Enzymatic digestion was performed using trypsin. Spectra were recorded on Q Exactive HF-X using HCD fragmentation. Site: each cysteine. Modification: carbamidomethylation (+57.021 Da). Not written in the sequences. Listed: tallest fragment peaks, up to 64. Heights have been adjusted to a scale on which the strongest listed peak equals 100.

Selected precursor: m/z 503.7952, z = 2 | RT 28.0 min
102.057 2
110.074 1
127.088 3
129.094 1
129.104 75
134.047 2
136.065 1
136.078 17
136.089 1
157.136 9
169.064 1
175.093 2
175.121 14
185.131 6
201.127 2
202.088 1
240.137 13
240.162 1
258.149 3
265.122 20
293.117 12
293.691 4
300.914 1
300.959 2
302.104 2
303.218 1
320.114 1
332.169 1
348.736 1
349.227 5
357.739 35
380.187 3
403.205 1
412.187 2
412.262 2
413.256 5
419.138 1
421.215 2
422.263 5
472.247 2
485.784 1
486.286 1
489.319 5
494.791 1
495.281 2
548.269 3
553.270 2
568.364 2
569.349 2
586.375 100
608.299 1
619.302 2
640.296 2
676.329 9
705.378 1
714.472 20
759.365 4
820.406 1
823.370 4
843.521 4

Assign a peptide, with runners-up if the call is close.
YEKPSVKR 99%

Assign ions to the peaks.
- 175.121: y1+
- 303.218: y2+
- 489.319: y4+
- 586.375: y5+
- 293.691: y5++
- 714.472: y6+
- 357.739: y6++
- 843.521: y7+
- 422.263: y7++
- 293.117: b2+
- 421.215: b3+
- 568.364: y5-H2O+
- 569.349: y5-NH3+
- 348.736: y6-H2O++
- 349.227: y6-NH3++
- 413.256: y7-H2O++
- 403.205: b3-H2O+
- 265.122: a2+
- 494.791: precursor-H2O++
- 495.281: precursor-NH3++
- 240.137: int EK-H2O
- 258.149: int EK
- 412.262: int KPSV
- 102.057: Imm-E
- 136.078: Imm-Y

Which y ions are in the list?
y1, y2, y4, y5, y6 and y7.

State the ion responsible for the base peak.
That peak, m/z 586.375, is y5+: the last 5 residues (PSVKR), charge 1+.

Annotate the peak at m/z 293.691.
m/z: 293.691 | Ion: y5++ | Description: the last 5 residues (PSVKR), charge 2+

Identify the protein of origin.
Small ribosomal subunit protein bS21 (rpsU, A0A2R8A0P5, Carnobacterium divergens), residues 38 to 45 (not unique: other genes encoding it, 1).